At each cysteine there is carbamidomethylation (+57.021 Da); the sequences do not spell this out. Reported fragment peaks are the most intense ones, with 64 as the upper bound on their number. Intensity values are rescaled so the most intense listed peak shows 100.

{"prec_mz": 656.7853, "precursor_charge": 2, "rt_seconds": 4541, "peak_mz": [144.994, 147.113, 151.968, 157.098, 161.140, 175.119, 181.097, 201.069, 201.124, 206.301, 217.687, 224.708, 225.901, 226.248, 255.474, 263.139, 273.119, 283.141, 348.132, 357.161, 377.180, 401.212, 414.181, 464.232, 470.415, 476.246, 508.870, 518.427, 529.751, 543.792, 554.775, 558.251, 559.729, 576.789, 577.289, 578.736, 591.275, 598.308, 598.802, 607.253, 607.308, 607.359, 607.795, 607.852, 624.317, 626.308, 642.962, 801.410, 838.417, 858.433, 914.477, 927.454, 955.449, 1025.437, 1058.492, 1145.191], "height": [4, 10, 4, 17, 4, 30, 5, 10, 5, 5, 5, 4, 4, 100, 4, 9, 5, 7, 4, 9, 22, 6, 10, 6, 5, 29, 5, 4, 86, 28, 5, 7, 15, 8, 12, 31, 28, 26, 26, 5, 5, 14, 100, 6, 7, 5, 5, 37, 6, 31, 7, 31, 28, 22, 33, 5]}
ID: GVMS[Phospho]GPLDVSDR
Certainty: near certain
Mods: phosphorylation on S4
Chemical formula: C50H86N15O22PS
Monoisotopic mass: 1311.5530 Da
Neutral mass: 1311.556 Da
Order taken from the database: G1-V2, P6-L7, S10-D11
Assignments:
- 607.795: precursor-98(2+)
- 529.751: y10-98(2+)
- 801.410: y7
- 1058.492: y10-98
- 578.736: y10(2+)
- 858.433: y8
- 927.454: y9-98
- 175.119: y1
- 476.246: y4
- 591.275: y5
- 1025.437: y9
- 377.180: y3
- 157.098: b2
- 414.181: b5-98
- 357.161: b4-98
- 624.317: b7-98
- 401.212: y7(2+)
- 464.232: y9-98(2+)
- 838.417: b9-98
- 273.119: y2-17

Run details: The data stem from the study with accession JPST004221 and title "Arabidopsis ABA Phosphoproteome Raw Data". Derived from Arabidopsis thaliana. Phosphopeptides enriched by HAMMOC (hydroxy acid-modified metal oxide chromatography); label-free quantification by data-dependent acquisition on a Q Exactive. Protease used: trypsin. Acquisition details: instrument Q Exactive, fragmentation HCD.